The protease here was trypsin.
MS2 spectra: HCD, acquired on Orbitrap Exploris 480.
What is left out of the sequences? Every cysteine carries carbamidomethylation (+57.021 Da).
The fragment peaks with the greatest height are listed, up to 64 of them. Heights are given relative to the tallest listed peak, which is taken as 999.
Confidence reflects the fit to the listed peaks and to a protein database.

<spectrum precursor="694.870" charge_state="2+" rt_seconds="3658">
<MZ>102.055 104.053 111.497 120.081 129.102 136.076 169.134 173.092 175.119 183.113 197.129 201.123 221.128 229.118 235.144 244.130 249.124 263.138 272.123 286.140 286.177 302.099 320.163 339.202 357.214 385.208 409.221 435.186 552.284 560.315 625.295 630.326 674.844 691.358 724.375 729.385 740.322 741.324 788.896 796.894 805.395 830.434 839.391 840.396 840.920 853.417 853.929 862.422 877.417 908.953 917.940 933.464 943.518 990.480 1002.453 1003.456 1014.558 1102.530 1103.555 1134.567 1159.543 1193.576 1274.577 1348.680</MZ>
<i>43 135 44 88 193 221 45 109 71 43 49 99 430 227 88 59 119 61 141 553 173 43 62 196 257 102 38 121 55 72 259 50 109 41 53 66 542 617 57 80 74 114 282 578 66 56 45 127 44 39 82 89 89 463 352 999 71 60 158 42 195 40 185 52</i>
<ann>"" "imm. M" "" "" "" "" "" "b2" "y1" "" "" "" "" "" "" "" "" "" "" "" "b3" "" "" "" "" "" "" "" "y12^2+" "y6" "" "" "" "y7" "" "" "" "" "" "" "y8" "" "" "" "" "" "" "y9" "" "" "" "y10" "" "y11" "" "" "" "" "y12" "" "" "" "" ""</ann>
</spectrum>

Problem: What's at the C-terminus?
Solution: Arginine (R).

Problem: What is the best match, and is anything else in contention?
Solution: TAIIGAGNMGGSIAR [very high]
Likely interfering peptide: TFEEEVGNYALTGKENGPK (3+, m/z 695.00): b2 249.124, y7 729.385, y8 830.434, y9 943.518, y10 1014.558, y13 1348.680